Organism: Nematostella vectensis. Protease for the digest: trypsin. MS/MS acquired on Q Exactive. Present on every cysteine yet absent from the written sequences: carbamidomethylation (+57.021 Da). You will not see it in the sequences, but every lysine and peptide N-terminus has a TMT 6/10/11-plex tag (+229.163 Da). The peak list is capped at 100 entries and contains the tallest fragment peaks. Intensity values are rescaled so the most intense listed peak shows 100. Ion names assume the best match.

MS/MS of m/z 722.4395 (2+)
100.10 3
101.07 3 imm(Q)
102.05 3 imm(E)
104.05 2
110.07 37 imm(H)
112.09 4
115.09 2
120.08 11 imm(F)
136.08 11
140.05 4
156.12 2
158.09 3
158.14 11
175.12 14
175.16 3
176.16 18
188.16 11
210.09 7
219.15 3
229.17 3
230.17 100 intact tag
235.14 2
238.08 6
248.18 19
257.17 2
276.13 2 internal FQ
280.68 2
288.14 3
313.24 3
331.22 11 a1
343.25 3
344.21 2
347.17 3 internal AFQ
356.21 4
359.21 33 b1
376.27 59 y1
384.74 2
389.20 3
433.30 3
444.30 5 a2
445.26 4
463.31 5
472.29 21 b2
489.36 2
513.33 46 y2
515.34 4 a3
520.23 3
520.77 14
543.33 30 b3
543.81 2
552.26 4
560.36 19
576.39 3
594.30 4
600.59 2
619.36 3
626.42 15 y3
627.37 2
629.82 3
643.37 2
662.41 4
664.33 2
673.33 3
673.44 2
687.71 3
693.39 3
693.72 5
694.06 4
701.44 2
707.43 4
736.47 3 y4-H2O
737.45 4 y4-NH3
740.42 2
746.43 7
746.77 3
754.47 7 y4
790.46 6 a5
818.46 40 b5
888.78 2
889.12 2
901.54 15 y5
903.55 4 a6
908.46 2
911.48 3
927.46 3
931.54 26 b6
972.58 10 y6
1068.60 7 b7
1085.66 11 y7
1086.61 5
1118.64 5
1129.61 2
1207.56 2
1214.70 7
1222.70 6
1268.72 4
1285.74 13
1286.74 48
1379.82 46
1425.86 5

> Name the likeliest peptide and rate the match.
ELAFQIHK, confident, 99%

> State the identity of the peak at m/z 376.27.
At m/z 376.27 the ion is y1, which denotes the last residue (K), charge 1+.

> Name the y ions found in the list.
y1, y2, y3, y4, y5, y6 and y7.